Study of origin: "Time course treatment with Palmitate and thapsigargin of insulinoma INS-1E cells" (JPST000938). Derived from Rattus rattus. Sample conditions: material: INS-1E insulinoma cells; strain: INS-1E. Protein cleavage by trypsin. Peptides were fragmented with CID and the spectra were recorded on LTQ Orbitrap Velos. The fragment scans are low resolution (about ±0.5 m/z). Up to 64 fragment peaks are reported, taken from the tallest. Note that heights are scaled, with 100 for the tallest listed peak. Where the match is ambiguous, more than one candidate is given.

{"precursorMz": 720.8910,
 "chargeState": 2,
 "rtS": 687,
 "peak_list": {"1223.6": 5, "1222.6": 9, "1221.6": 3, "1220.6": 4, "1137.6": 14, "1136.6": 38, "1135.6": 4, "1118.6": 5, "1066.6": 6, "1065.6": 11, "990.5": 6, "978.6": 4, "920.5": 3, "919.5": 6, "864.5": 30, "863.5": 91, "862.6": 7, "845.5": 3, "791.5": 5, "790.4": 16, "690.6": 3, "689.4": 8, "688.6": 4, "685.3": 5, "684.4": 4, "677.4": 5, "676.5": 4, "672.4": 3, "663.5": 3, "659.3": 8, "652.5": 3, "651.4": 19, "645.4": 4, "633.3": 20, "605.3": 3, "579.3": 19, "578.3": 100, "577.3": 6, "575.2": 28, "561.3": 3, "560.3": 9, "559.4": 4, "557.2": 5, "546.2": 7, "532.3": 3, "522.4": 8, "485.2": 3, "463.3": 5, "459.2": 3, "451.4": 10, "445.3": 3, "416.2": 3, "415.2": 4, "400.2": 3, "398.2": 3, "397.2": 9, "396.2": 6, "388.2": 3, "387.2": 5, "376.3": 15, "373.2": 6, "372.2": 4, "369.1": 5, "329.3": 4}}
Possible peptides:
#1 (itraq8)-ASDPDEAK(itraq8), almost certain, 99%
Mods: an iTRAQ 8-plex tag on the N-terminus and an iTRAQ 8-plex tag on K8
Elemental formula: C47[13C]14H101N15[15N]2O22
Bond coverage: 6 of 7
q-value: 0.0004
Source protein: Protein flightless-1 homolog (Flii, Q5RKI5)
Position in protein: 1109-1116
Precursor neutral mass: 1439.767 Da
Peak annotations: [(376.3, "b1"), (445.3, "b2-H2O"), (451.4, "y1"), (463.3, "b2"), (522.4, "y2"), (560.3, "b3-H2O"), (578.3, "b3"), (579.3, "b3 isotope"), (651.4, "y3"), (652.5, "y3 isotope"), (790.4, "b5"), (791.5, "b5 isotope"), (845.5, "y5-H2O"), (863.5, "y5"), (864.5, "y5 isotope"), (919.5, "b6"), (920.5, "b6 isotope"), (978.6, "y6"), (990.5, "b7"), (1065.6, "y7"), (1066.6, "y7 isotope")]